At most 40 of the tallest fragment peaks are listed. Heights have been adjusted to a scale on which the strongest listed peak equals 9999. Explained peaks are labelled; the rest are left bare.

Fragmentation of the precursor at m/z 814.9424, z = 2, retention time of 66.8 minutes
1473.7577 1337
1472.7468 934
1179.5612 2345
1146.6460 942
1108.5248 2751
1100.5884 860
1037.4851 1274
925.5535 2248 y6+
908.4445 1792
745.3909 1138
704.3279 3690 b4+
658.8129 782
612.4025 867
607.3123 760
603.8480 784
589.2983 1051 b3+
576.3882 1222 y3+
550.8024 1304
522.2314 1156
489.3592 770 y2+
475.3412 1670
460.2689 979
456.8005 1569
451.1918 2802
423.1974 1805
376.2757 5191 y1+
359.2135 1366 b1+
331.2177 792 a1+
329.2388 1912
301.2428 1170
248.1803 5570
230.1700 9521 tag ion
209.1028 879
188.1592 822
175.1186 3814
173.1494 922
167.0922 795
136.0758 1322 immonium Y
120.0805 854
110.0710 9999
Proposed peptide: [TMT6plex]-ETEN[Deamidated]SYVSLK[TMT6plex]
How sure: 99%
Also possible: none found
Modified residues: a TMT 6/10/11-plex tag on the N-terminus, deamidation on N4 and a TMT 6/10/11-plex tag on K10; Formula: C66[13C]8H119N13[15N]2O25; Theoretical neutral mass: 1627.8711 Da; Matched intensity: 33%; Cleavages seen: 6 of 9; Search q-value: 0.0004; Source protein: Pentraxin family member (CRP, C4T8B4); Protein's organism: Bos taurus; Residues whose order the peaks leave open: T2-E3, S5-V7

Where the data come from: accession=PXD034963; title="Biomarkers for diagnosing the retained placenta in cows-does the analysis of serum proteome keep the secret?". Sample: Bos taurus. Sample details: material: serum; time: 12-24 h after calving; mixed groups: retained placenta and physiologic puerperium samples plus pooled internal standard. The sample was digested using trypsin. The data come from Q Exactive.